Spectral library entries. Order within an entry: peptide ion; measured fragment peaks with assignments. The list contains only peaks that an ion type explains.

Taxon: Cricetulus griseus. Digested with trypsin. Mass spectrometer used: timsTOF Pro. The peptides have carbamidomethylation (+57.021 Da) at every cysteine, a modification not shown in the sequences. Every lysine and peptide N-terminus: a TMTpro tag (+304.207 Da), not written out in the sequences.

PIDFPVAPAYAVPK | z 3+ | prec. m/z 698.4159
1212.696; 14 = b9 | 1049.628; 29 = y7 | 1044.604; 293 = b7 | 1016.608; 37 = a7 | 973.567; 283 = b6
955.559; 22 = b6-H2O | 945.571; 74 = a6 | 881.541; 19 = y5 | 874.497; 161 = b5 | 777.445; 999 = b4
749.450; 144 = a4 | 718.475; 79 = y4 | 647.440; 106 = y3 | 630.376; 770 = b3 | 548.370; 928 = y2
515.350; 82 = b2 | 502.267; 13 = int PAYAV | 487.356; 43 = a2 | 451.320; 121 = y1 | 403.196; 123 = int APAY
374.271; 71 = a1 | 332.160; 107 = int PAY | 306.144; 13 = int AYA | 305.214; 56 = whole tag | 268.165; 18 = int PVA
240.136; 33 = int APA | 136.076; 489 = imm(Y) | 120.082; 576 = imm(F)
Conf.: very high, 99%